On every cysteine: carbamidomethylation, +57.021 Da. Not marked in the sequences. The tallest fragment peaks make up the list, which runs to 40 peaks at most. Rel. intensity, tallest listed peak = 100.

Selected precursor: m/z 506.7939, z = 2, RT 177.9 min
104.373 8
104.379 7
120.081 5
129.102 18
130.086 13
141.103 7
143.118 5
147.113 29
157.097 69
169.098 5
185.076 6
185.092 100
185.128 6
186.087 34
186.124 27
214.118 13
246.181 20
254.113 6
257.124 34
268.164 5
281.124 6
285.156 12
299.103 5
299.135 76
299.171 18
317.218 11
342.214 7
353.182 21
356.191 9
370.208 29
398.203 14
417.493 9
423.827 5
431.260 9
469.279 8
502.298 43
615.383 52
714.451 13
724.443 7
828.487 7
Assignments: 147.113 (y1), 246.181 (y2), 317.218 (y3), 431.260 (y4), 502.298 (y5), 615.383 (y6), 714.451 (y7), 828.487 (y8), 185.092 (b2), 299.135 (b3), 398.203 (b4), 129.102 (y1-H2O), 130.086 (y1-NH3), 281.124 (b3-H2O), 157.097 (a2), 370.208 (a4), 185.128 (LA internal), 186.087 (AN internal), 186.124 (VN-CO internal), 214.118 (VN internal), 257.124 (ANA internal), 285.156 (NAV internal), 299.171 (LAN internal), 356.191 (ANAV internal)
Matches:
1. (fo)-GVNVLANAVK (85%)
Modified residues: formylation on the N-terminus
Error: +1.9 ppm
Matched intensity: 85%
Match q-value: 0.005
Source protein: Chaperonin GroEL (groEL, Q7WNS4)
Position in protein: 19-28
Organism: Bordetella bronchiseptica
Residues the ladder does not order: G1-V2

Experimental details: Source species: Bordetella bronchiseptica. For digestion, trypsin was used. Acquisition was done on Q Exactive.